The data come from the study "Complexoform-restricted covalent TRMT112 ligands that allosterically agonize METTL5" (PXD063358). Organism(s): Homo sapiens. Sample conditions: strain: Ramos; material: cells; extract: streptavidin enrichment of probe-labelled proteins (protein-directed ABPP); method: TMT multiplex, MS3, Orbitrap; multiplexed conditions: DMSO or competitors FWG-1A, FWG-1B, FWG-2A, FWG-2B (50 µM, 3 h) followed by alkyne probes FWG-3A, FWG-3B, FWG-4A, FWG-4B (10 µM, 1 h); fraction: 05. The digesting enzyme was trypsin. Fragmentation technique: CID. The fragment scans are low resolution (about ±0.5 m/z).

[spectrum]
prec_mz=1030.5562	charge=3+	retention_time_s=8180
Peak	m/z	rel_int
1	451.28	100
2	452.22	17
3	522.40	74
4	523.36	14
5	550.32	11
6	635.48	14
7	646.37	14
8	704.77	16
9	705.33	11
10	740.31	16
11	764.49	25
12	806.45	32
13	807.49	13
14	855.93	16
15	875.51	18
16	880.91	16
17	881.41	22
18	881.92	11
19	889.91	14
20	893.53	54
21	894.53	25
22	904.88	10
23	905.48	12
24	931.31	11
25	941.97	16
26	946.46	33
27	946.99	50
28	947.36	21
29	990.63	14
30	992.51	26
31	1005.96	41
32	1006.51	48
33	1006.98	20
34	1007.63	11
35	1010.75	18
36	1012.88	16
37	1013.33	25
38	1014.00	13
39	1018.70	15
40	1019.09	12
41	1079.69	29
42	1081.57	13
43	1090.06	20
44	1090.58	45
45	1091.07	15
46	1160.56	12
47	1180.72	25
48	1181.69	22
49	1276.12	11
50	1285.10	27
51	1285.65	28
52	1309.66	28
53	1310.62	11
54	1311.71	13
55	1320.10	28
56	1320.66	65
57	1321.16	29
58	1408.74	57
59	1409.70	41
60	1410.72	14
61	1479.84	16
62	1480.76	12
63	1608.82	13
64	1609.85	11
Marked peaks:
- y1+, 451.28
- y2+, 522.40
- y3+, 635.48
- y4+, 764.49
- y5+, 893.53
- y6+, 992.51
- y7+, 1079.69
- y8+, 1180.72
- b5+, 806.45
- b10+, 1309.66
- b11+, 1408.74
- b12+, 1479.84
- b12++, 740.31
- b13+, 1608.82
- b14++, 855.93
- b17++, 1006.51
- b23++, 1320.66
- y5-H2O+, 875.51
- b15-H2O++, 889.91
- b16-H2O++, 946.46
- b19-H2O++, 1090.06
- a8+, 1081.57
- y1+ isotope, 452.22
- y2+ isotope, 523.36
- b5+ isotope, 807.49
- y5+ isotope, 894.53
- y8+ isotope, 1181.69
- b10+ isotope, 1310.62
- b11+ isotope, 1409.70
- b12+ isotope, 1480.76
- b13+ isotope, 1609.85
Best hit: [+304.2071]-TTEGITSDSLVAETSITSVEELAK[+304.2071]
ID confidence: confident, 99%
Elemental formula: C120[13C]14H227N27[15N]4O50 | Calculated mass: 3088.6524 Da | Error: -1.8 ppm | Explained intensity: 59% | Bonds covered: 14 of 23 | Source protein: Cytoskeleton-associated protein 2-like (CKAP2L, Q8IYA6) | Organism: Homo sapiens | Precursor neutral mass: 3088.647 Da